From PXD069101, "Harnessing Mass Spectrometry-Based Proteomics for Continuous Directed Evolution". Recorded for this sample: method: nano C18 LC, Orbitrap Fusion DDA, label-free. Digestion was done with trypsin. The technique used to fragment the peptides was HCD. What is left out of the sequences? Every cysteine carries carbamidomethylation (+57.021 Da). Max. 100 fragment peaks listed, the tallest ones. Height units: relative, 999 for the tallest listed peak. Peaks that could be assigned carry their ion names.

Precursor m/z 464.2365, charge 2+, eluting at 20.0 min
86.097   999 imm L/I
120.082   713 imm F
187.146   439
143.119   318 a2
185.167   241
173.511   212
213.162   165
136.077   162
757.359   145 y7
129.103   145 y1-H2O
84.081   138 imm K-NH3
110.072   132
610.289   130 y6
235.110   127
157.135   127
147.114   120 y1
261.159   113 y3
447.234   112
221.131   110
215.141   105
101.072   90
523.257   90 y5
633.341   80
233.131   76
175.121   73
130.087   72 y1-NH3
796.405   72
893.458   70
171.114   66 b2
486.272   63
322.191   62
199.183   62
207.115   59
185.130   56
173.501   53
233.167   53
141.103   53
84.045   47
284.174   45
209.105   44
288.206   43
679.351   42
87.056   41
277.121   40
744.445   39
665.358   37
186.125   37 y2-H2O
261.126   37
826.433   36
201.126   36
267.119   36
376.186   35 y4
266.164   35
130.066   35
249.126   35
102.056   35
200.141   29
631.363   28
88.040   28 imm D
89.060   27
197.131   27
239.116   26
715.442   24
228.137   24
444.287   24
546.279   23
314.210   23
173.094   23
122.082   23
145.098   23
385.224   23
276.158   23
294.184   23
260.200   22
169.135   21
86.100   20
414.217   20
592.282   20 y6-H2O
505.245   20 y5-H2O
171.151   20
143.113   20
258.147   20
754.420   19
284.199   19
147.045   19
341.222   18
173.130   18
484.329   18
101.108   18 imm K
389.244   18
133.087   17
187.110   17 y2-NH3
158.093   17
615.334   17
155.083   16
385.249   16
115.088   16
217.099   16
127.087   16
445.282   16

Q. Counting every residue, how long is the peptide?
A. It has 9 residues.

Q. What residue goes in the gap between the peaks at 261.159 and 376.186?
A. The gap amounts to 115.027; the matching residue is aspartate (D) at residue mass 115.027.

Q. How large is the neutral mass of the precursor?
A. Mass (neutral) 926.458 Da, computed as (m/z − 1.00728) × 2.

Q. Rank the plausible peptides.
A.
  GLFSFDGGK, 0.99
Apparently also in the isolation window: TLVIAPYFTTHK [z=3] - 215.141 [b2]; 284.174 [y2]; 314.210 [b3]; 385.224 [y3]; 486.272 [y4]; 633.341 [y5]; 796.405 [y6]; 893.458 [y7]